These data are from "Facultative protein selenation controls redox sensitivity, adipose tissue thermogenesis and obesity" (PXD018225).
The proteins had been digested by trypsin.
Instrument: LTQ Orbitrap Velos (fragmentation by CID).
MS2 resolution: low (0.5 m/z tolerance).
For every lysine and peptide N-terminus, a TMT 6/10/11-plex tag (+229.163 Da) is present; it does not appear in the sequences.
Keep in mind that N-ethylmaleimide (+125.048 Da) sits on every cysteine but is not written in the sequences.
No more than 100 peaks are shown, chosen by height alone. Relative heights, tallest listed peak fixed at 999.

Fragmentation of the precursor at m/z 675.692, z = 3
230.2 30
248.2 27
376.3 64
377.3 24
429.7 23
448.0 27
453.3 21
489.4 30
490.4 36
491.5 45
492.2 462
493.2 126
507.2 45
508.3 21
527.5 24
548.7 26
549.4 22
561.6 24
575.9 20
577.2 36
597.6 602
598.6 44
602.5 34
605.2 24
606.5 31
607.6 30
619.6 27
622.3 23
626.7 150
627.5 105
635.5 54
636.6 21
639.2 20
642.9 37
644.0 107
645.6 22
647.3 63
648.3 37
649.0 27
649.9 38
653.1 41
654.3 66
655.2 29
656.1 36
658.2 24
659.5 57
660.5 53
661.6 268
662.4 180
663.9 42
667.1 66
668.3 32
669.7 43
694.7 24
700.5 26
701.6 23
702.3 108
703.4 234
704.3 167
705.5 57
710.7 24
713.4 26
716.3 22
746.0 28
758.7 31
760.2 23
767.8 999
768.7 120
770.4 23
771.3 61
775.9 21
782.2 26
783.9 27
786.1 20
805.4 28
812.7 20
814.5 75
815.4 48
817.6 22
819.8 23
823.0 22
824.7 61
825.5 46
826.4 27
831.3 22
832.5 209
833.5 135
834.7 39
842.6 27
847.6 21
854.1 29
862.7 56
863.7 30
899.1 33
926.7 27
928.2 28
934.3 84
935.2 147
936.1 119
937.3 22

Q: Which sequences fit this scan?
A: FDPDRFADEPVMK 99%

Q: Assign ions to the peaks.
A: 376.3: y(1), 492.2: b(2), 493.2: b(2)+i, 507.2: y(2), 597.6: b(8)^2, 661.6: y(9)^2 or b(9)^2, 703.4: y(4), 767.8: y(11)^2, 832.5: y(5), 833.5: y(5)+i

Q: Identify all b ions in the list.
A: b2 and b8.

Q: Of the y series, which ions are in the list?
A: y1, y2, y4, y5 and y11.

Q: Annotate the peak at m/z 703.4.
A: The annotation at m/z 703.4 is y(4), which stands for the last 4 residues (PVMK), charge 1+.